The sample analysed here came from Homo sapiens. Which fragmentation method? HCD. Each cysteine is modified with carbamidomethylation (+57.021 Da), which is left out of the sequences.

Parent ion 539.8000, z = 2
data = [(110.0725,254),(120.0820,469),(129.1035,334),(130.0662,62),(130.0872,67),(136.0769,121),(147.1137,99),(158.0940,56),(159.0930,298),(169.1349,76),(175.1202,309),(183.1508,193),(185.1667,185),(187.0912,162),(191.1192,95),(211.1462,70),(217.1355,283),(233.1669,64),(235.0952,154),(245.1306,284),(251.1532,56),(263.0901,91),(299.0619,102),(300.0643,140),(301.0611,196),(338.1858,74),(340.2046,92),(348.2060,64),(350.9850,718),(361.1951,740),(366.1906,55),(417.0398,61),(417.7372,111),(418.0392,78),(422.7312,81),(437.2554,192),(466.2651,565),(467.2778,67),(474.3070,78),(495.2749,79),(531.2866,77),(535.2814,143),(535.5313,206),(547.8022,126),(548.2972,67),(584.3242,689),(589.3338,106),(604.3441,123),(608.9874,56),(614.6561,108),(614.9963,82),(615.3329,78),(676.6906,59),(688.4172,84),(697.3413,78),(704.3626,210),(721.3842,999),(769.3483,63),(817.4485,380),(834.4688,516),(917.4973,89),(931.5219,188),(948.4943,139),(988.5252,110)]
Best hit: FPIHFVYR
Match probability: 99%
Could also be: n/a
Modified residues: none; Formula: C55H75N13O10; Theoretical neutral mass: 1077.5760 Da; Share of listed intensity explained: 59%; Protein's organism: Homo sapiens; Observed mass: 1077.585 Da
Peak labels:
mz,ion
175.1202,y1 +R
338.1858,y2 +Y
437.2554,y3 +V
584.3242,y4 +F
721.3842,y5 +H
361.1951,y5²⁺
834.4688,y6 +I
417.7372,y6²⁺
931.5219,y7 +P
466.2651,y7²⁺
245.1306,b2 +FP
495.2749,b4 +IH
158.0940,y1-NH3
704.3626,y5-NH3
817.4485,y6-NH3
340.2046,b3-H2O
217.1355,a2
467.2778,a4
531.2866,precursor-NH3²⁺
183.1508,int(PI-CO)
211.1462,int(PI)
251.1532,int(IH)
348.2060,int(PIH)
110.0725,imm. H
120.0820,imm. F
136.0769,imm. Y